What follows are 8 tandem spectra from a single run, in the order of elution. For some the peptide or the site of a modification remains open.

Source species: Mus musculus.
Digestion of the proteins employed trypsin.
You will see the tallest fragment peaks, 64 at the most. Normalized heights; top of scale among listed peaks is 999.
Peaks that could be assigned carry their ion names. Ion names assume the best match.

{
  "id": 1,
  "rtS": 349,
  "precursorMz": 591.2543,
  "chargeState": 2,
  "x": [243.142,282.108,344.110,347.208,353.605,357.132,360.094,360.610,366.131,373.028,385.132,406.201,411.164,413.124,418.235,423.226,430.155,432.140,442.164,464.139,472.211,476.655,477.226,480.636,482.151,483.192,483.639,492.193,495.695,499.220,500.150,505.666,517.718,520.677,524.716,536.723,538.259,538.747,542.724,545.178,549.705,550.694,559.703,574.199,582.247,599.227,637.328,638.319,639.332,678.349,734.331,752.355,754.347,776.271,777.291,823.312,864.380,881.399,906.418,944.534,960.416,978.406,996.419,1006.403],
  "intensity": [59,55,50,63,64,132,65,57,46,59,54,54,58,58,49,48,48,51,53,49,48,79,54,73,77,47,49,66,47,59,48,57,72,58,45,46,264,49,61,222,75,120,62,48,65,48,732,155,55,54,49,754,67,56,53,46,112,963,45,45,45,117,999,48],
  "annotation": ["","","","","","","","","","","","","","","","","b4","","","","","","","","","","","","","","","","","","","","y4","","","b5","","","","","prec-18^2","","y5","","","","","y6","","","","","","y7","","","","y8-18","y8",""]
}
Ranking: {"[+57.0215]-GADEDVDTFR": "fair, 70%"}
Neutral mass: 1180.494 Da

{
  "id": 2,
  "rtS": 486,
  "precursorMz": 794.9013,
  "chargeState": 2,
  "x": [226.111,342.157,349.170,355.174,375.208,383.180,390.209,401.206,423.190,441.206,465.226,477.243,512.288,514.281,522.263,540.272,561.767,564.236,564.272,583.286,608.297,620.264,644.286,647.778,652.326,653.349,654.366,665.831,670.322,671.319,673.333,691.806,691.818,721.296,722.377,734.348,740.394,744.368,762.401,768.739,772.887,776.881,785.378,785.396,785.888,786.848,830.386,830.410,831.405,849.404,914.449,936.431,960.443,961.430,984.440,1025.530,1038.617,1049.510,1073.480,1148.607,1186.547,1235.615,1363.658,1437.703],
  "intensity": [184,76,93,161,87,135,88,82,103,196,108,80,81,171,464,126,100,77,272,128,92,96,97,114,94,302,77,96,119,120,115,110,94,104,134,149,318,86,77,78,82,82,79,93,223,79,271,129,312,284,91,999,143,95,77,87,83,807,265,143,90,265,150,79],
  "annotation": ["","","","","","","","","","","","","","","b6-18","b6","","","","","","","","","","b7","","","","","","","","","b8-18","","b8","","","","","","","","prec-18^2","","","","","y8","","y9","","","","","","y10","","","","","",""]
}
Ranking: {"[+57.0215]-SGPLAGISLGMVGC[+57.0215]GR": "speculative, 35%"}
Neutral mass: 1587.788 Da

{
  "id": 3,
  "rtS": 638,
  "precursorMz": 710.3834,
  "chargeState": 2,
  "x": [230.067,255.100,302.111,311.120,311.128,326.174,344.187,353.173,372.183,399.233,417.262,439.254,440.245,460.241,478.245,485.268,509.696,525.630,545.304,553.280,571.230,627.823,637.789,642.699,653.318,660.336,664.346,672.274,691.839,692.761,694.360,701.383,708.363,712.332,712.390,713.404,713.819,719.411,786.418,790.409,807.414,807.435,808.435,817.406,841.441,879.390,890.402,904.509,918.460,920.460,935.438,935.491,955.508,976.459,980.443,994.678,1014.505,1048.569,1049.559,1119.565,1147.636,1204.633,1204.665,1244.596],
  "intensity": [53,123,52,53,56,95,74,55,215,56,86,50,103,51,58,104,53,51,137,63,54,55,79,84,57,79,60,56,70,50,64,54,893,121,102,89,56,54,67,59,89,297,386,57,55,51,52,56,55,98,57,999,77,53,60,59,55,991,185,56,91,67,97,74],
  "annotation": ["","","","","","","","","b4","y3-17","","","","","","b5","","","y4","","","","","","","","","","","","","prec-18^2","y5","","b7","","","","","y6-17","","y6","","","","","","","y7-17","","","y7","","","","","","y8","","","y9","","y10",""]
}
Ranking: {"[+57.0215]-GTGVIQVYEIQR": "fair, 70%"}
Neutral mass: 1418.752 Da

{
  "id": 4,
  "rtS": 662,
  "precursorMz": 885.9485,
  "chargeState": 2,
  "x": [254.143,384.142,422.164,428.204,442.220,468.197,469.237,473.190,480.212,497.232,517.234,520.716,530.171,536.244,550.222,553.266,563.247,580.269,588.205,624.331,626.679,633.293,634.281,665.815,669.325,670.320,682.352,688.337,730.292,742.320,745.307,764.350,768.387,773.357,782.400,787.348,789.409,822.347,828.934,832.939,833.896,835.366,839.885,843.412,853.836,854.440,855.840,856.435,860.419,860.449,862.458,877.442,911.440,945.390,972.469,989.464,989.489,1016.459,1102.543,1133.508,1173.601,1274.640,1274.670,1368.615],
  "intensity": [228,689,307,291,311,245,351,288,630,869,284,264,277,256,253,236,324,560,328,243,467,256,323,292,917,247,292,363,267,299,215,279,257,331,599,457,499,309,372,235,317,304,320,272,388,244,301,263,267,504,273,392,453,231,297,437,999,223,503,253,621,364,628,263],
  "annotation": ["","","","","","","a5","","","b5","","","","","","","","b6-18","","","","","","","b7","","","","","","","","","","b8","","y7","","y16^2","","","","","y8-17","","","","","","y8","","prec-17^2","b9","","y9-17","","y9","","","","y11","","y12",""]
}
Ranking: {"[+57.0215]-GPDGLTALEATDNQAIK": "tentative, 40%"}
Neutral mass: 1769.882 Da

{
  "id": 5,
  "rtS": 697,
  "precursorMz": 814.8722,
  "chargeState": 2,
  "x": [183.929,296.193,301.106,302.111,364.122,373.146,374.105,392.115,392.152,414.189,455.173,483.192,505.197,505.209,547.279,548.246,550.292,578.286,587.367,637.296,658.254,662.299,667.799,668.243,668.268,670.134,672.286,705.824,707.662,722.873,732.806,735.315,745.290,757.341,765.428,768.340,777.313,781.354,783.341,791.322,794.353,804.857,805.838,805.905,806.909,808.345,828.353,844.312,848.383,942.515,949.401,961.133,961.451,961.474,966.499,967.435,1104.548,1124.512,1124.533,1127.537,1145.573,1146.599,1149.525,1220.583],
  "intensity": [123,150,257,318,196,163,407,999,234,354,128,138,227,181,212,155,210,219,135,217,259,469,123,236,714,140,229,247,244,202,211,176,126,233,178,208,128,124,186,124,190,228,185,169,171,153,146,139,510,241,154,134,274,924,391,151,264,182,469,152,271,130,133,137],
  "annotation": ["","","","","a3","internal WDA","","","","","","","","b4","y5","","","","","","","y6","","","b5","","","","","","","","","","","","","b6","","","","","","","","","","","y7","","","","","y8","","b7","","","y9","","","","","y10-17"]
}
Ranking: {"[+57.0215]-SSC[+57.0215]IYLWDANTNK": "tentative, 40%"}
Neutral mass: 1627.730 Da

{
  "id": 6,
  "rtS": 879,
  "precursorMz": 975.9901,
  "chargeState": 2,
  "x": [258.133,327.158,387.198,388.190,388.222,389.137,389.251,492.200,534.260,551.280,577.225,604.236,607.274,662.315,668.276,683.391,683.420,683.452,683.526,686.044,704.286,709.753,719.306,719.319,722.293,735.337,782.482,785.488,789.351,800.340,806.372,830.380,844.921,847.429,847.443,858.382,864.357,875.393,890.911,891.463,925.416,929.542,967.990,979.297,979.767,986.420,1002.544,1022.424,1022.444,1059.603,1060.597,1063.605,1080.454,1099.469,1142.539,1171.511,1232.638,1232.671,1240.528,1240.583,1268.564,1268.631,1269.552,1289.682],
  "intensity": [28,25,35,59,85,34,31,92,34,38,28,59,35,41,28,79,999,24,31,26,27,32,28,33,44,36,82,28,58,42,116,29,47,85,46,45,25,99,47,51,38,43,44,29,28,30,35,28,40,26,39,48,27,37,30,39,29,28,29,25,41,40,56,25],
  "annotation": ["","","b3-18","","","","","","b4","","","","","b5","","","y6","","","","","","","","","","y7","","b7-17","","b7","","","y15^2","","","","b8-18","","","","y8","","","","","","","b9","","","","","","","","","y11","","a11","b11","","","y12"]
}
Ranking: {"[+57.0215]-LSFEQGSSEFVPVVVNR": "fair, 75%"}
Neutral mass: 1949.966 Da

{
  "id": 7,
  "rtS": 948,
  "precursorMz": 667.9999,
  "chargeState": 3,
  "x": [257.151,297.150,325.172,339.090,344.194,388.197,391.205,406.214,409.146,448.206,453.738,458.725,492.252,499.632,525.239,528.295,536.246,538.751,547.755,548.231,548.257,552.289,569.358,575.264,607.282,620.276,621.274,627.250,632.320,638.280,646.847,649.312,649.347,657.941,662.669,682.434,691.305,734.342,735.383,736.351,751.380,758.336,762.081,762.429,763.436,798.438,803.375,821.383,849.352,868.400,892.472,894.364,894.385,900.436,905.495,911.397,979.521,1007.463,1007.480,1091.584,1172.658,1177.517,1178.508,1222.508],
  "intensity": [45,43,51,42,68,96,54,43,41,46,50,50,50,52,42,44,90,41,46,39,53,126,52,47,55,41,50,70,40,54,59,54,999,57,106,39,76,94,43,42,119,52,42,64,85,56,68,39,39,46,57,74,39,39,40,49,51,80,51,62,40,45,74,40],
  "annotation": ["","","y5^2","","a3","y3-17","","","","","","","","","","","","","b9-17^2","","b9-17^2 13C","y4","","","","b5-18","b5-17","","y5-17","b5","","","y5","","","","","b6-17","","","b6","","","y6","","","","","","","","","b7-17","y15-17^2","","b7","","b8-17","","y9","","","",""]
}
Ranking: {"[+57.0215]-QVSEHIC[+57.0215]LSELPFVMR": "speculative, 30%"}
Neutral mass: 2000.978 Da

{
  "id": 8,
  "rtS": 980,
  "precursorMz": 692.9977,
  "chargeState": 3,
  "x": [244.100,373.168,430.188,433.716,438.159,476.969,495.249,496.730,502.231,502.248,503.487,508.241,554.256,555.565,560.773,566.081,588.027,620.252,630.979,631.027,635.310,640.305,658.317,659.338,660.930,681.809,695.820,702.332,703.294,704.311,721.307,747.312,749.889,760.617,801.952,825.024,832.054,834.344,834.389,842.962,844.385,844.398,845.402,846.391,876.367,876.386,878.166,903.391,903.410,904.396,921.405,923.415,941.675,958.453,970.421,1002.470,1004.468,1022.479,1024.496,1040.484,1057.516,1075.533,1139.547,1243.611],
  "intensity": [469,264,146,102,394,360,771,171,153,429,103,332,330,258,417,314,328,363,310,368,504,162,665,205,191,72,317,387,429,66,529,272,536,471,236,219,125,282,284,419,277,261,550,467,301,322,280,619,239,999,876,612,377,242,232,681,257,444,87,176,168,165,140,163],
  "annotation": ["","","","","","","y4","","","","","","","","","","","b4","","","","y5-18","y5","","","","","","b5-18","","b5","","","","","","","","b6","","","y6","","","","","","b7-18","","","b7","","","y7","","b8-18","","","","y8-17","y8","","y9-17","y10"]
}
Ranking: {"[+57.0215]-FYDHTLSVVNWYSNFK": "fair, 65%", "FYDH[+57.0215]TLSVVNWYSNFK": "speculative, 5%"}
The doubt is over which residue is modified.
Neutral mass: 2075.971 Da